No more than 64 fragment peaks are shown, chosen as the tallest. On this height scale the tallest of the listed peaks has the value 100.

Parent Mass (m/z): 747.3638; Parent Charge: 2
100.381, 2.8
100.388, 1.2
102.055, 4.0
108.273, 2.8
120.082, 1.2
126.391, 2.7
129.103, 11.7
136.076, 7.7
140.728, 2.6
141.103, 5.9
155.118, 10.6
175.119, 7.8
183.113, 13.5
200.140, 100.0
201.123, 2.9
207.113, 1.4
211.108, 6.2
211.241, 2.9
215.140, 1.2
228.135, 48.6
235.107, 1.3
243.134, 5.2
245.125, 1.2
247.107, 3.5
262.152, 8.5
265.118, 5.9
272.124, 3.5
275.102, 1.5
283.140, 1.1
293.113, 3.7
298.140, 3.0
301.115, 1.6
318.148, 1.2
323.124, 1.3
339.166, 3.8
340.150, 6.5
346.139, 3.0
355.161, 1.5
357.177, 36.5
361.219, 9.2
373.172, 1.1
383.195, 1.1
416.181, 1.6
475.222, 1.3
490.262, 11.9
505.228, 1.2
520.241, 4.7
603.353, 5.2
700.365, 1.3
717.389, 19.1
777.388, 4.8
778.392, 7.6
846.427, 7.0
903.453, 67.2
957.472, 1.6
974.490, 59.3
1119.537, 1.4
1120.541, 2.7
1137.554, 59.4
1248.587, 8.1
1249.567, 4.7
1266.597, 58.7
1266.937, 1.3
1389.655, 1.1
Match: NIEYAGENIEVSR [0.99]
Modifications: none
Molecular formula: C63H100N18O24
Error: -1.8 ppm
Cleavages seen: 10 of 12
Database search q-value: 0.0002
Protein match: Succinate-semialdehyde dehydrogenase (NAD(P)+) (sucD, Q185L7)
Protein positions: 384-396
Taxon: Clostridioides difficile
Observed mass: 1492.713 Da
Stretches of unproven order: N1-I2, N8-I9
Peak assignments:
102.055 Imm-E
136.076 Imm-Y
175.119 y1
200.140 a2
207.113 int. YA-CO
211.108 b2-NH3
215.140 int. IE-CO
228.135 b2
235.107 int. YA
243.134 int. IE
245.125 y2-NH3
262.152 y2
265.118 int. EY-CO
275.102 int. EY-H2O
293.113 int. EY
301.115 int. GEN
339.166 b3-H2O
340.150 b3-NH3
357.177 b3
361.219 y3
490.262 y4
520.241 b4
700.365 y6-NH3
717.389 y6
846.427 y7
903.453 y8
957.472 y9-NH3
974.490 y9
1119.537 y10-H2O
1137.554 y10
1248.587 y11-H2O
1249.567 y11-NH3
1266.597 y11

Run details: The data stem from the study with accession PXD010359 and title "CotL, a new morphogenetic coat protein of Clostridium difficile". This one is from Clostridioides difficile 630. Protease: trypsin. Acquired on Q Exactive HF with HCD.